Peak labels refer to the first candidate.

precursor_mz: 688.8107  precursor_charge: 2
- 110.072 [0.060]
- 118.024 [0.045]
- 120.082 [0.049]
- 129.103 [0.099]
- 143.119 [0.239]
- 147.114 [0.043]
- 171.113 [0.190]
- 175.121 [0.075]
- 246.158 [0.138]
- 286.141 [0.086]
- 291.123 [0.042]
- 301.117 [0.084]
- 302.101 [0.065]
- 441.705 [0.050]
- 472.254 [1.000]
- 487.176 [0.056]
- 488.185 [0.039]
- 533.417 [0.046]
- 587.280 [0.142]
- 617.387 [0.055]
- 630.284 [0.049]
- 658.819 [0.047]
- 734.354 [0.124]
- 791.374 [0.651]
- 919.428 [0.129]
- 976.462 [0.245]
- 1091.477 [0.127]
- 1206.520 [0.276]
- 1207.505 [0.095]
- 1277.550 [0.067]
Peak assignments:
y1 +R 175.12
y2 +A 246.16
y4 +PE 472.25
y5 +D 587.28
y6 +F 734.35
y7 +G 791.37
y8 +Q 919.43
y9 +G 976.46
y10 +D 1091.48
y11 +D 1206.52
y12 +A 1277.55
b2 +VA 171.11
b3 +D 286.14
y12-H2O^2 630.28
a2 143.12
internal DGQ 301.12
internal ADD 302.10
F immonium 120.08
Peptide matches:
#1 VADDGQGFDPEAR, 99%
Elemental formula: C57H85N17O23
Precursor mass error: +4.7 ppm
Share of listed intensity explained: 85%
Protein: Sensor histidine kinase (C3Y92_11320, A0A4P6HR84)
Location: 308-320
Neutral mass: 1375.607 Da

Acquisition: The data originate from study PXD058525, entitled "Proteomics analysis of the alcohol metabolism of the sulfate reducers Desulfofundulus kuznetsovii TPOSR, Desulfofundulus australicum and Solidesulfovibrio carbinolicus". Sample details: material: cells; genotype: wild type; treatment: electron donor: methanol; dose: 20 mM; medium: sulfate basal medium with cobalt and vitamin B12; time: mid-exponential phase. Peptides were produced with trypsin as the protease. Fragmentation was carried out by HCD, with Orbitrap Exploris 480 as the instrument.